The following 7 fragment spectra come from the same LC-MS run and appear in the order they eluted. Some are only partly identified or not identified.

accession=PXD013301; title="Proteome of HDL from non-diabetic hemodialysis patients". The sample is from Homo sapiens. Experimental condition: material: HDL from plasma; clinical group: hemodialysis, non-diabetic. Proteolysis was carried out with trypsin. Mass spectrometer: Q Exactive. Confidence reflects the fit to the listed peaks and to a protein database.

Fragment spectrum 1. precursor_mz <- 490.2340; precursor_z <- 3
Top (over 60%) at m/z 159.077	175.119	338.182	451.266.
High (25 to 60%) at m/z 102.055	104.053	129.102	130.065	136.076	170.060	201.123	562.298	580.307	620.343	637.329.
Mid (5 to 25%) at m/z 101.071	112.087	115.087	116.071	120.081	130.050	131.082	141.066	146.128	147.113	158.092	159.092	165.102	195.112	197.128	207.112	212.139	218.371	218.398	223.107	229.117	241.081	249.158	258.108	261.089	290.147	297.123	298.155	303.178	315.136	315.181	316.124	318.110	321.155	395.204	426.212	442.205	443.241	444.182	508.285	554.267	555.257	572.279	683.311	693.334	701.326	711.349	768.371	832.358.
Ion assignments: 175.119 is y_1 +R, 338.182 is y_2 +Y, 451.266 is y_3 +L, 637.329 is y_4 +E[Carbamidomethyl], 768.371 is y_5 +M, 315.181 is b_2 +KW, 158.092 is b_2++, 443.241 is b_3 +Q, 572.279 is b_4 +E, 701.326 is b_5 +E, 832.358 is b_6 +M, 321.155 is y_2-NH3, 298.155 is b_2-NH3, 426.212 is b_3-NH3, 554.267 is b_4-H2O, 555.257 is b_4-NH3, 683.311 is b_5-H2O, 258.108 is QE internal, 261.089 is EM internal, 318.110 is ME[Carbamidomethyl] internal, 101.071 is Imm-Q, 102.055 is Imm-E, 104.053 is Imm-M, 112.087 is Imm-R-NH3, 136.076 is Imm-Y, 159.092 is Imm-W
Proposed peptide: KWQEEME[Carbamidomethyl]LYR
Posterior probability: 45%
Lower-ranked matches: KWQEEM[Carbamidomethyl]ELYR (25%)
Precursor neutral mass: 1467.680 Da

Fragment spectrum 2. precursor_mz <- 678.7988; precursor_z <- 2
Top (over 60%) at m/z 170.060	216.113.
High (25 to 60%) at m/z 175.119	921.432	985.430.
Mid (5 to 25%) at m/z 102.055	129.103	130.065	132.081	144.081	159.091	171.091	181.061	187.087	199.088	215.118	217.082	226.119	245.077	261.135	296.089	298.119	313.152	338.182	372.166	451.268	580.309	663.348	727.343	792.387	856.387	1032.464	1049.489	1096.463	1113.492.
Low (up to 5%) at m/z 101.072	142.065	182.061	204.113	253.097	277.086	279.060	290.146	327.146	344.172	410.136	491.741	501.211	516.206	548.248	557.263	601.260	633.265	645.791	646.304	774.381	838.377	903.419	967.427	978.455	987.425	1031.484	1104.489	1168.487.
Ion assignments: nothing assigned
Proposed peptide: no peptide assigned
Precursor neutral mass: 1355.583 Da

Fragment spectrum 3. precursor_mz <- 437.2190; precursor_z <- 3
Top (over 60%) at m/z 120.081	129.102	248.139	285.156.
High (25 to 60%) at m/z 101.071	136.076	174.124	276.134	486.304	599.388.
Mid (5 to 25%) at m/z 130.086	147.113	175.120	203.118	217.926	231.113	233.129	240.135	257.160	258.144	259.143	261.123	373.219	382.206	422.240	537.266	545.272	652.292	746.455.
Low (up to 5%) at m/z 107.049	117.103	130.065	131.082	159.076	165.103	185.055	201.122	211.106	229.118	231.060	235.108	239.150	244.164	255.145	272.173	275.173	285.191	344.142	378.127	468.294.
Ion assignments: 147.113 is y_1 +K, 275.173 is y_2 +Q, 422.240 is y_3 +F, 537.266 is y_4 +D, 652.292 is y_5 +D, 285.156 is b_2 +[Carbamidomethyl]-VQ, 382.206 is b_3 +P, 545.272 is b_4 +Y, 130.086 is y_1-NH3, 258.144 is y_2-NH3, 129.102 is a_1, 257.160 is a_2, 201.122 is LD-CO internal, 229.118 is LD internal, 231.060 is DD internal, 233.129 is PY-CO internal, 248.139 is FQ-CO internal, 261.123 is PY internal, 276.134 is FQ internal, 344.142 is LDD internal, 378.127 is DDF internal, 101.071 is Imm-Q, 120.081 is Imm-F, 136.076 is Imm-Y
Proposed peptide: [Carbamidomethyl]-VQPYLDDFQK
Posterior probability: 75%
Precursor neutral mass: 1308.635 Da

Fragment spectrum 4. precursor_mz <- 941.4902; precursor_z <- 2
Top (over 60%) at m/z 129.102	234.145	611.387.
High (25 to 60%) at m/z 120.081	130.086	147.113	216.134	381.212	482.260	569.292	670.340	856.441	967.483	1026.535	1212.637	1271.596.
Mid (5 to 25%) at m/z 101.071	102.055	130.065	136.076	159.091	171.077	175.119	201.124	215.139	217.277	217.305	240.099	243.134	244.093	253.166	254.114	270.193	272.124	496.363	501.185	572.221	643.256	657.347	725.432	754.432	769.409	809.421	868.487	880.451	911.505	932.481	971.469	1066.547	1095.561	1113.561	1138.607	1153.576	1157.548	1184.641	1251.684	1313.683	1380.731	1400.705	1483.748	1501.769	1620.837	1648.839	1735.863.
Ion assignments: 147.113 is y_1 +K, 1212.637 is y_10, 244.093 is b_2 +[Carbamidomethyl]-GE, 670.340 is b_6, 1620.837 is b_14, 1735.863 is b_15 +D, 129.102 is y_1-H2O, 130.086 is y_1-NH3, 932.481 is prec-H2O++, 102.055 is Imm-E, 120.081 is Imm-F
Proposed peptide: [Carbamidomethyl]-GELLEAIKRDFGSFDK
Posterior probability: 35%
Precursor neutral mass: 1880.966 Da

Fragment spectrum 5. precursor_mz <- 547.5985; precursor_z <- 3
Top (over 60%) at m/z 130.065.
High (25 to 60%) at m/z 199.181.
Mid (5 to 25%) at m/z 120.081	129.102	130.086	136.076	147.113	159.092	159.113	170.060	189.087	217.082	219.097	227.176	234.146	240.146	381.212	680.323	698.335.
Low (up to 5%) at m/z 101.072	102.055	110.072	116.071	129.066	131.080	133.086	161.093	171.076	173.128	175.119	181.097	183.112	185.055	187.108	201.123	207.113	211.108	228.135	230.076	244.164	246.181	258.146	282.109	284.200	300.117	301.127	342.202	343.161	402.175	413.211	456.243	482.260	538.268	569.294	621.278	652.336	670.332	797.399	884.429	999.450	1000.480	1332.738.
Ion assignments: 147.113 is y_1 +K, 234.146 is y_2 +S, 381.212 is y_3 +F, 482.260 is y_4 +T, 569.294 is y_5 +S, 698.335 is y_6 +T[Formyl], 797.399 is y_7 +V, 884.429 is y_8 +S, 999.450 is y_9 +D, 227.176 is b_2 +LL, 342.202 is b_3 +D, 456.243 is b_4 +N, 129.102 is y_1-H2O, 130.086 is y_1-NH3, 680.323 is y_6-H2O, 199.181 is a_2, 343.161 is LDN internal, 120.081 is Imm-F, 159.092 is Imm-W
Proposed peptide: LLDNWDSVT[Formyl]STFSK
Posterior probability: 85%
Explained intensity: 42%
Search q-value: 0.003
Protein: Apolipoprotein A-I (APOA1, P02647)
Species: Homo sapiens
Precursor neutral mass: 1639.774 Da
Stretches of unproven order: none

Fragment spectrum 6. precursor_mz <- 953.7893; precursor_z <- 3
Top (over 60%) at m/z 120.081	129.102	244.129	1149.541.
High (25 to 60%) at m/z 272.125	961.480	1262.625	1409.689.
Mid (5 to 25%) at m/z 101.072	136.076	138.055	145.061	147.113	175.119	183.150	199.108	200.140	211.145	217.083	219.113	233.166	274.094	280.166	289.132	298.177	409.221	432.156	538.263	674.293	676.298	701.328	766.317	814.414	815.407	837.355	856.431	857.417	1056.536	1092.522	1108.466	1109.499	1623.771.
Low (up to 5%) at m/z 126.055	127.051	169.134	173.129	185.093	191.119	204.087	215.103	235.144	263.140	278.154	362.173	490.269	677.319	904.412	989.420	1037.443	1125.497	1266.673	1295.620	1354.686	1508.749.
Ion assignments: 175.119 is y_1 +R, 409.221 is y_3 +YA, 538.263 is y_4 +E, 701.328 is y_5 +Y, 814.414 is y_6 +L, 961.480 is y_7 +F, 1092.522 is y_8 +M, 1149.541 is y_9 +G, 1262.625 is y_10 +L, 1409.689 is y_11 +F, 1508.749 is y_12 +V, 1623.771 is y_13 +D, 272.125 is b_2 +[Carbamidomethyl]-DV, 432.156 is b_3 +C[Carbamidomethyl], 674.293 is b_5 +KN, 837.355 is b_6 +Y, 1037.443 is b_8 +AE, 1108.466 is b_9 +A, 676.298 is b_11++ +KD, 145.061 is a_1, 244.129 is a_2, 200.140 is AK internal, 215.103 is DV internal, 289.132 is C[Carbamidomethyl]K internal, 362.173 is DVF internal, 490.269 is KDVF internal, 120.081 is Imm-F, 136.076 is Imm-Y
Proposed peptide: [Carbamidomethyl]-DVC[Carbamidomethyl]KNYAEAKDVFLGMFLYEYAR
Posterior probability: 60%
Lower-ranked matches: D[Carbamidomethyl]VC[Carbamidomethyl]KNYAEAKDVFLGMFLYEYAR (10%)
Precursor neutral mass: 2858.346 Da

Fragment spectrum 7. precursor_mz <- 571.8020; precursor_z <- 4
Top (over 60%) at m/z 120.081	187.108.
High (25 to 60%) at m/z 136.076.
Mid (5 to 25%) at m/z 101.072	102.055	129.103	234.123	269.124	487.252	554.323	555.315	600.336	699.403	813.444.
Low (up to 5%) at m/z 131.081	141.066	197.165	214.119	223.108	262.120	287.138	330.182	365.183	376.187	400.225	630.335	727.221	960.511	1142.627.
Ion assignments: 187.108 is y_2 +PA, 487.252 is b_5, 600.336 is b_6 +L, 699.403 is b_7 +V, 813.444 is b_8 +N, 960.511 is b_9 +F, 1142.627 is b_11-H2O, 214.119 is VN internal, 234.123 is NF-CO internal, 262.120 is NF internal, 269.124 is GTQ-H2O internal, 287.138 is GTQ internal, 376.187 is FVE internal, 101.072 is Imm-Q, 102.055 is Imm-E, 120.081 is Imm-F, 136.076 is Imm-Y
Proposed peptide: KAGTELVNFLSYFVELGTQPA
Posterior probability: 90%
Explained intensity: 85%
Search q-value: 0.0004
Protein: Apolipoprotein A-II (APOA2, P02652)
Species: Homo sapiens
Precursor neutral mass: 2283.179 Da
Specificity: one end was not made by the enzyme
Stretches of unproven order: K1-E5, L10-Q19, P20-A21